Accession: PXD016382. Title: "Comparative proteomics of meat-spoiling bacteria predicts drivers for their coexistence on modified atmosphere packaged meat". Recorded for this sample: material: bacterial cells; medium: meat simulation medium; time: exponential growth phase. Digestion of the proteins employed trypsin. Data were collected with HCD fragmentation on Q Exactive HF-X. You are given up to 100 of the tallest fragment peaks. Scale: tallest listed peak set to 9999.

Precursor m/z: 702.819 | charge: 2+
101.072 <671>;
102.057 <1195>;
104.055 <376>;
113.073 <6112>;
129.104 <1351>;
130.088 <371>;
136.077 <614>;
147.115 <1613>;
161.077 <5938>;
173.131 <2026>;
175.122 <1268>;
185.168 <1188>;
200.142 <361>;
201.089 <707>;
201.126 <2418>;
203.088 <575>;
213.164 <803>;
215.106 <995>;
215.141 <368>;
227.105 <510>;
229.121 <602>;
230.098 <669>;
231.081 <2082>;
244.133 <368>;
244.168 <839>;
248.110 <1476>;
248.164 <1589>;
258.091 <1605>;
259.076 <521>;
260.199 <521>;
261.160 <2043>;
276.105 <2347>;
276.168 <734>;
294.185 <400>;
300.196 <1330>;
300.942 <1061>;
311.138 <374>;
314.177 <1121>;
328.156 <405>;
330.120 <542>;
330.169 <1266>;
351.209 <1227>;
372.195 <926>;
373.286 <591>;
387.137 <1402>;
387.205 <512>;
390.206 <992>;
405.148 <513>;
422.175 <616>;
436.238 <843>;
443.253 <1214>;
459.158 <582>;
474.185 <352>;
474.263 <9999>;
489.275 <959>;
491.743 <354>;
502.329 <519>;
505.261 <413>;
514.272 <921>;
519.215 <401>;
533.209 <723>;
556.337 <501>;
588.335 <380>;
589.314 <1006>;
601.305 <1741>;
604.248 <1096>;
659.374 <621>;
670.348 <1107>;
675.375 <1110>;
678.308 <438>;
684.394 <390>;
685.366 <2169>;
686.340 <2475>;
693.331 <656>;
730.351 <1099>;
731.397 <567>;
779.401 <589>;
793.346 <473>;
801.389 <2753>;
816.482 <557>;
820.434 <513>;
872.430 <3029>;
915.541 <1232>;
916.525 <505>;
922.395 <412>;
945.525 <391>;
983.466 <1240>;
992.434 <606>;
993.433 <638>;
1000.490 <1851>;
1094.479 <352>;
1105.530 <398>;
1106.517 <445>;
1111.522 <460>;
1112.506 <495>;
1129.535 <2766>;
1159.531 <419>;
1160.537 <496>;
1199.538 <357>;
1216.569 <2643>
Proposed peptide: [+57.0215]-MSEQAAESYGFK (85%)
Mods: carbamidomethylation on the N-terminus
Elemental formula: C60H89N15O22S
Calculated mass: 1403.6027 Da
Intensity explained: 37%
Observed mass: 1403.623 Da
Ion assignments: a1 161.077; y8 872.430; y10 1129.535; y7 801.389; y11 1216.569; b2 276.105; y9 1000.490; y5 601.305; y1 147.115; b2-H2O 258.091; a2 248.110; b3-H2O 387.137; y1-H2O 129.104; y9-NH3 983.466; y3 351.209; immonium E 102.057; y6 730.351; b5 604.248; y4 514.272; b4 533.209; immonium Q 101.072; immonium Y 136.077; b3 405.148; y10-NH3 1112.506; y10-H2O 1111.522; y2 294.185; immonium M 104.055; y1-NH3 130.088; y11-NH3 1199.538; y9-H2O++ 491.743